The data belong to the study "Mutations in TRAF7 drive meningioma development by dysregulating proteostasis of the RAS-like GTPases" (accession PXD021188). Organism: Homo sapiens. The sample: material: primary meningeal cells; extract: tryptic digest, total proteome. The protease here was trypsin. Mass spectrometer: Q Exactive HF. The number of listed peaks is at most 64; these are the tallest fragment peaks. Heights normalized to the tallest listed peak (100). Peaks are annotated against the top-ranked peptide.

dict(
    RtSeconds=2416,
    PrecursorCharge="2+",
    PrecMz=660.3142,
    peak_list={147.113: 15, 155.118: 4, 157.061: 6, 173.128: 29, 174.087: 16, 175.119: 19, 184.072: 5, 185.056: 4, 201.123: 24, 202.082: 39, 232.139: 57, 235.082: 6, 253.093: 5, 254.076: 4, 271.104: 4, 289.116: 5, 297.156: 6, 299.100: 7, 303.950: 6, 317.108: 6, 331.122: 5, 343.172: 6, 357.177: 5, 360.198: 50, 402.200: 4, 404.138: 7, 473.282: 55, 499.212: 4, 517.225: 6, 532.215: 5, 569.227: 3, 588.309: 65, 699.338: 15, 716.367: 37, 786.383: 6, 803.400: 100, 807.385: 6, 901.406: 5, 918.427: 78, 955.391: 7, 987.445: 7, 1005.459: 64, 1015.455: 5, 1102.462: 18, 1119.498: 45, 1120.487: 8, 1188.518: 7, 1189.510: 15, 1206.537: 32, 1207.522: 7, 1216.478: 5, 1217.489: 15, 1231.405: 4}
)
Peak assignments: 175.119 -> y1 | 232.139 -> y2 | 360.198 -> y3 | 473.282 -> y4 | 588.309 -> y5 | 716.367 -> y6 | 803.400 -> y7 | 918.427 -> y8 | 1005.459 -> y9 | 1119.498 -> y10 | 1206.537 -> y11 | 201.123 -> b2 | 402.200 -> b4 | 517.225 -> b5 | 343.172 -> y3-NH3 | 699.338 -> y6-NH3 | 901.406 -> y8-NH3 | 987.445 -> y9-H2O | 1188.518 -> y11-H2O | 1189.510 -> y11-NH3 | 297.156 -> b3-H2O | 499.212 -> b5-H2O | 173.128 -> a2 | 174.087 -> internal SN-CO | 184.072 -> internal SN-H2O | 202.082 -> internal SN | 271.104 -> internal SNS-H2O | 289.116 -> internal SNS | 299.100 -> internal NSD-H2O | 317.108 -> internal NSD | 331.122 -> internal DSQ | 357.177 -> internal QDI | 404.138 -> internal SNSD
Hits:
  LSNSDSQDIQGR 99%
Molecular formula: C51H86N18O23 | Explained intensity: 86% | Bonds covered: 11 of 11 | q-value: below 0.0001 | Protein's organism: Homo sapiens | Precursor neutral mass: 1318.614 Da | Residues the ladder does not order: none